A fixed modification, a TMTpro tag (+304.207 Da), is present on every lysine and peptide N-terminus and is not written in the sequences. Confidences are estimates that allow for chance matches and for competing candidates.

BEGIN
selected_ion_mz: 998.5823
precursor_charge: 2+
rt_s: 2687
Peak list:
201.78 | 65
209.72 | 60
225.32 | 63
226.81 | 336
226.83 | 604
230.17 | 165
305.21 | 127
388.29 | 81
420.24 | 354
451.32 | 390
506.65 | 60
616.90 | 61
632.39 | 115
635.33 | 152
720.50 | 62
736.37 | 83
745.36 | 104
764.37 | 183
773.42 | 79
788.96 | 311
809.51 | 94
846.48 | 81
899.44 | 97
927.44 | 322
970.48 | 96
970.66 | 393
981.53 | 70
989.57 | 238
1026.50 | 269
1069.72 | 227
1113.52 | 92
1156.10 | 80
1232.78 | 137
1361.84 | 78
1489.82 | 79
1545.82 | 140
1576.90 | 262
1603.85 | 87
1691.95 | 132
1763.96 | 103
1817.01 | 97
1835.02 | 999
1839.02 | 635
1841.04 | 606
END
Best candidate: DSQEYVSKK 99%
Elemental formula: C70[13C]21H149N15[15N]6O27; Monoisotopic mass: 1995.1458 Da; Intensity explained: 45%; Observed mass: 1995.150 Da; Residues whose order the peaks leave open: S2-Q3
Fragment assignments: 970.66 [y3], 451.32 [y1], 420.24 [b1], 927.44 [b5], 788.96 [y8++], 1026.50 [b6], 1576.90 [y8], 989.57 [prec-H2O++], 1069.72 [y4], 764.37 [b4], 635.33 [b3], 1545.82 [b8], 1232.78 [y5], 305.21 [tag ion], 899.44 [a5], 1113.52 [b7], 736.37 [a4], 773.42 [b8++], 1361.84 [y6], 616.90 [y5++]

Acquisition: Cleaved with trypsin. These spectra were measured on Orbitrap Fusion Lumos.